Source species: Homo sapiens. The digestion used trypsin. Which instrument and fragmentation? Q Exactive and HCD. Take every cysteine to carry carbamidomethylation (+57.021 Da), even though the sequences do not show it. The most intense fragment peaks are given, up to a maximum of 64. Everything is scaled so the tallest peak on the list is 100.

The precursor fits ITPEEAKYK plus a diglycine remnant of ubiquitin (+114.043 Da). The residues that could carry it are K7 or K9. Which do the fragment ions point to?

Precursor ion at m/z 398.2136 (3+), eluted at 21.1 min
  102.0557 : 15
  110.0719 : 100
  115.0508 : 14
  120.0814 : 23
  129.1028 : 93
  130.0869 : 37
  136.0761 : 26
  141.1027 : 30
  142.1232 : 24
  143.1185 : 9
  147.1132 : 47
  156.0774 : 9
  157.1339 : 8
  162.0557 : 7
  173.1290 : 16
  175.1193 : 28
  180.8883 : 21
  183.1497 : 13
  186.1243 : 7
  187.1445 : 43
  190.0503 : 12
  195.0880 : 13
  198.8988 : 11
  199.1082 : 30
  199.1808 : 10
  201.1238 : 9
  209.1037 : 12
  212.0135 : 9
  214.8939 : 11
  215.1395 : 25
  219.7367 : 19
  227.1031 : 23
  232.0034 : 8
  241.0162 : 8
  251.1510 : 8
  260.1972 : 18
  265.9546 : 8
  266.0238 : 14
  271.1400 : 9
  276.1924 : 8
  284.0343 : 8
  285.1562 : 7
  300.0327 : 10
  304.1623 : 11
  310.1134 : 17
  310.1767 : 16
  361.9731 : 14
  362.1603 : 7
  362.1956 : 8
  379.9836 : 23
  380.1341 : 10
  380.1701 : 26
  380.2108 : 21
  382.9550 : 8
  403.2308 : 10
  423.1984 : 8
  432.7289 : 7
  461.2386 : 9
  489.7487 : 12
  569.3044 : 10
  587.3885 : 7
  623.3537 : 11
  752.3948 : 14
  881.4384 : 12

Localized to K7: ITPEEAK(gg)YK. Take y1 at 147.1132 and y2 at 310.1767: this evidence fits K7 and not K9.

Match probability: 99%
Peak annotations: 102.0557 -> imm(E); 129.1028 -> y1-H2O; 130.0869 -> y1-NH3; 136.0761 -> imm(Y); 147.1132 -> y1; 187.1445 -> a2; 215.1395 -> b2; 310.1767 -> y2; 489.7487 -> y7++; 623.3537 -> y4; 752.3948 -> y5; 881.4384 -> y6